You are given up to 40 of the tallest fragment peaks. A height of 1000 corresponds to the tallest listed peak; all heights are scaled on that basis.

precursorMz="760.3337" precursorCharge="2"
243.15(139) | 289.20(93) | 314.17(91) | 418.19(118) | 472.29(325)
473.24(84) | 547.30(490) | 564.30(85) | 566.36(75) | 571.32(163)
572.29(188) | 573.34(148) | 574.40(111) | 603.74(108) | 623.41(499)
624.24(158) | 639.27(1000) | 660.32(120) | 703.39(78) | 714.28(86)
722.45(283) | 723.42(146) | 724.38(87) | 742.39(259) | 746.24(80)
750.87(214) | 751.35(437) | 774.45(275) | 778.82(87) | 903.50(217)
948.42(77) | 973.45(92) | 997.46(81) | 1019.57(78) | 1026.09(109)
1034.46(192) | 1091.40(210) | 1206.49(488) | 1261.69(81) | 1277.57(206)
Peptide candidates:
#1 LEAN[+0.9840]GMENIEENR	99%
Chemical formula: C60H98N18O26S | Calculated monoisotopic mass: 1518.6620 Da | Precursor error: -6.0 ppm | Share of listed intensity explained: 55% | Cleavages seen: 10 of 12 | Protein match: Fructose-bisphosphate aldolase (AB1Y20_009812, A0AB34K5M0) | Location: 75-87
Explained peaks: y11(2+) = 639.27, y4 = 547.30, y10 = 1206.49, precursor-H2O(2+) = 751.35, y6 = 774.45, y7 = 903.50, y9 = 1091.40, y11 = 1277.57, y8 = 1034.46, b2 = 243.15, y5 = 660.32, y3 = 418.19, y10(2+) = 603.74, y2 = 289.20, b9 = 973.45, b3 = 314.17, b7 = 746.24

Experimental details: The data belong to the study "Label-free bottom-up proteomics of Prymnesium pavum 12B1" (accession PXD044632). In terms of species, the sample is from Prymnesium parvum. Digestion enzyme: trypsin. Acquired on Orbitrap Fusion with CID. Expect fragment mass errors of up to 0.5 m/z.